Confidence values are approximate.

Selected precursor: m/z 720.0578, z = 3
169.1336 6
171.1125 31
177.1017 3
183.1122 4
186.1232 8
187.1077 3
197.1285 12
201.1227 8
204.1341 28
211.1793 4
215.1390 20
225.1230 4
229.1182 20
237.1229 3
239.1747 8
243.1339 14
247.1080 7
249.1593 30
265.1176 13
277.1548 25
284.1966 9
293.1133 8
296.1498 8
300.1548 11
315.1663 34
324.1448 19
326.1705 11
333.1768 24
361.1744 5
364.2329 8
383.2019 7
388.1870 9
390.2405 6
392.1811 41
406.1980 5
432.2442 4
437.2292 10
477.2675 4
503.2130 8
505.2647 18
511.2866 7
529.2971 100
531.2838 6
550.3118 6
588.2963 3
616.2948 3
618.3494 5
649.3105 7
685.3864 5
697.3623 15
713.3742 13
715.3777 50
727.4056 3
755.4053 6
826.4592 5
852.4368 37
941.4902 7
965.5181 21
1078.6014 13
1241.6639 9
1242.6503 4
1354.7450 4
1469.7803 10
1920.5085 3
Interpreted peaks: 204.1341 [y2+ +GK] | 333.1768 [y3+ +E] | 432.2442 [y4+ +V] | 529.2971 [y5+ +P] | 715.3777 [y6+ +W] | 852.4368 [y7+ +H] | 965.5181 [y8+ +I] | 1078.6014 [y9+ +L] | 1241.6639 [y10+ +Y] | 1354.7450 [y11+ +L] | 1469.7803 [y12+ +D] | 171.1125 [b2+ +LG] | 284.1966 [b3+ +L] | 186.1232 [y2-H2O+] | 187.1077 [y2-NH3+] | 315.1663 [y3-H2O+] | 511.2866 [y5-H2O+] | 697.3623 [y6-H2O+] | 169.1336 [int. PV-CO] | 197.1285 [int. PV] | 201.1227 [int. LD-CO] | 215.1390 [int. LE-CO] | 225.1230 [int. LE-H2O] | 229.1182 [int. LD] | 243.1339 [int. LE] | 249.1593 [int. YL-CO] | 265.1176 [int. EY-CO] | 277.1548 [int. YL] | 293.1133 [int. EY] | 296.1498 [int. HW-CO] | 300.1548 [int. GLE] | 324.1448 [int. HW] | 326.1705 [int. PVE] | 364.2329 [int. LIH] | 388.1870 [int. LEY-H2O] | 390.2405 [int. LYL] | 392.1811 [int. YLD] | 406.1980 [int. LEY] | 437.2292 [int. IHW] | 505.2647 [int. YLDL] | 550.3118 [int. LIHW]
Call: LGLEYLDLYLIHWPVEGK
P(correct): 0.99
Next best: none found
Modified residues: none | Calculated mass: 2157.1510 Da | Share of listed intensity explained: 86% | Bond coverage: 13 of 17 | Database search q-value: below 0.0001 | Measured neutral mass: 2157.152 Da | Order not fixed by the main ion series: L1-G2, E4-L6, G17-K18

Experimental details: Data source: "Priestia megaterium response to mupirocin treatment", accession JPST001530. The sample material stems from Priestia megaterium NBRC 15308 = ATCC 14581. Recorded for this sample: strain: NBRC 15308 (ATCC 14581). The protease here was trypsin. Data were collected on Q Exactive.